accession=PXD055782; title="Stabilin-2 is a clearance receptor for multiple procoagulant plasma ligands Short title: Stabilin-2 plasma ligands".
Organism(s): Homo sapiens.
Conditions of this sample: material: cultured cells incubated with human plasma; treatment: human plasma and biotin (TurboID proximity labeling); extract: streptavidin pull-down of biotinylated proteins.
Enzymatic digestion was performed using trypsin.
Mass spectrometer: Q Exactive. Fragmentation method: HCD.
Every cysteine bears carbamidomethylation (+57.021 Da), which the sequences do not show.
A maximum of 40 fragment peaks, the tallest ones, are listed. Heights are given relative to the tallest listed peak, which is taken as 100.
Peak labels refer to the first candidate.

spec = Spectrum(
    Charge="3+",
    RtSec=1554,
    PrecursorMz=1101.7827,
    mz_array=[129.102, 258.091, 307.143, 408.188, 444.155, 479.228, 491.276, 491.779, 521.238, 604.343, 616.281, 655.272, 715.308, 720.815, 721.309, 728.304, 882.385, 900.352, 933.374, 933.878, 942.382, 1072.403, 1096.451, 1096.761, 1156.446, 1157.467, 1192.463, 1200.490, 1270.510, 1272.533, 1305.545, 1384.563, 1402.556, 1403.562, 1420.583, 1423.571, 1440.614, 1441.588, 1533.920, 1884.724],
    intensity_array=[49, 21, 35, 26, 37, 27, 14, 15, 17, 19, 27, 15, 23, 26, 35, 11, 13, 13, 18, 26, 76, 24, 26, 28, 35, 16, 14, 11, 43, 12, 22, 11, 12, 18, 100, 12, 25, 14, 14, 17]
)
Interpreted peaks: y2 +CK 307.143; y3 +T 408.188; y4 +A 479.228; y5 +H 616.281; y7 +HE 882.385; y10 +GGC 1156.446; y11 +N 1270.510; y13 +GL 1440.614; y13^2 720.815; y17^2 942.382; b5 521.238; b7 +GH 715.308; b11 1192.463; b12 +I 1305.545; b13 +D 1420.583; y1-H2O 129.102; y6-NH3 728.304; y13-NH3 1423.571; y17-H2O^2 933.374; y17-NH3^2 933.878; b13-H2O 1402.556; b13-NH3 1403.562; int. PC 258.091; int. DPCA 444.155
ID: GYKGDGHSCTEIDPCADGLNGGCHEHATCK - high
Mods: only the fixed ones | Backbone bonds with an ion: 13 of 29 | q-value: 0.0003 | From protein: Stabilin-2 (STAB2, Q8WWQ8) | Location: 2113-2142 | Organism: Homo sapiens | Neutral mass: 3302.326 Da